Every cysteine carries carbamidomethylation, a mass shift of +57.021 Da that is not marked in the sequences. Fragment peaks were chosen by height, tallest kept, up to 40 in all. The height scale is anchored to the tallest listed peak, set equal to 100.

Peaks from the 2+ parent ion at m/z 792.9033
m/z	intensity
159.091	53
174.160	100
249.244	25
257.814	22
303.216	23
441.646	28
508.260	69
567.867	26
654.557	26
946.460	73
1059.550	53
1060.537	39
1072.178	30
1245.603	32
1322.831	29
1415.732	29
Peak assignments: y2 +RK 303.22, y8 946.46, y9 +I 1059.55, y10 +W 1245.60, b4-H2O 508.26, immonium W 159.09
Top hit: EPLWIAVNDEDRK 0.90
Modifications: none
Formula: C70H109N19O23
Theoretical neutral mass: 1583.7944 Da
Precursor error: -1.5 ppm
Share of listed intensity explained: 46%
Backbone bonds with an ion: 4 of 12
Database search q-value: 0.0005
Protein: WW domain-containing protein ZK1098.1 (prp-40, P34600)
Protein positions: 328-340
Taxon: Caenorhabditis elegans
Measured neutral mass: 1583.792 Da
Order taken from the database: E1-L3, A6-D11, R12-K13

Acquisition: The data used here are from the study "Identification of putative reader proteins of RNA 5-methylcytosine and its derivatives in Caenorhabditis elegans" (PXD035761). The sample originates from Caenorhabditis elegans. Conditions of this sample: material: whole worm lysate, RNA bait pulldown; time: gravid adult; medium: NGM plates with E. coli HB101. Proteins were cut into peptides with trypsin. The experiment used Q Exactive as its mass spectrometer. These are deconvoluted peaks, so an ion of higher charge, the precursor included, can appear at its 1+ m/z.